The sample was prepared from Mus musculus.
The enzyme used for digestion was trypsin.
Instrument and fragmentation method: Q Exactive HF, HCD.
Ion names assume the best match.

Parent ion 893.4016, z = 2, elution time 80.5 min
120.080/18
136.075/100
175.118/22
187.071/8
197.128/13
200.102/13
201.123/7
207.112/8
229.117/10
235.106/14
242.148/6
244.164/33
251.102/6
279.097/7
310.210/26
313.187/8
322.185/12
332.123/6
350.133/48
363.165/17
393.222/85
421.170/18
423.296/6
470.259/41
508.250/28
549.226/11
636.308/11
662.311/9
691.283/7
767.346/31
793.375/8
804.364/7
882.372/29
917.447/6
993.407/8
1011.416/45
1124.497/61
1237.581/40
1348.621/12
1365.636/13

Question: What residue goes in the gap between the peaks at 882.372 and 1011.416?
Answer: Delta = 129.044; match: glutamate (E) (residue mass 129.043).

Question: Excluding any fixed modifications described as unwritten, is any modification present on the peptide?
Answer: Yes, namely deamidation on N12.

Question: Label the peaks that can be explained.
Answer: 175.118 -> y1 +R | 322.185 -> y2 +F | 393.222 -> y3 +A | 508.250 -> y4 +N[Deamidated] | 636.308 -> y5 +Q | 767.346 -> y6 +M | 882.372 -> y7 +D | 1011.416 -> y8 +E | 1124.497 -> y9 +L | 1237.581 -> y10 +L | 1365.636 -> y11 +Q | 187.071 -> b2 +AD | 350.133 -> b3 +Y | 421.170 -> b4 +A | 549.226 -> b5 +Q | 662.311 -> b6 +L | 993.407 -> y8-H2O | 1348.621 -> y11-NH3 | 332.123 -> b3-H2O | 200.102 -> internal AQ | 207.112 -> internal YA-CO | 235.106 -> internal YA | 242.148 -> internal QL | 251.102 -> internal DY-CO | 279.097 -> internal DY | 313.187 -> internal AQL | 363.165 -> internal YAQ | 120.080 -> imm(F) | 136.075 -> imm(Y)

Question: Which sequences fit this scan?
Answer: ADYAQLLEDMQN[Deamidated]AFR
Probability correct: 99%
Runners-up: none in contention

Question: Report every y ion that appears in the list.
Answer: y1, y2, y3, y4, y5, y6, y7, y8, y9, y10 and y11.

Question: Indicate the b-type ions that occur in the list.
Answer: b2, b3, b4, b5 and b6.

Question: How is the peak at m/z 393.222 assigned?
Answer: At m/z 393.222 the ion is y3, which denotes the last 3 residues (AFR), charge 1+.

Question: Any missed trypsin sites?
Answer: Zero.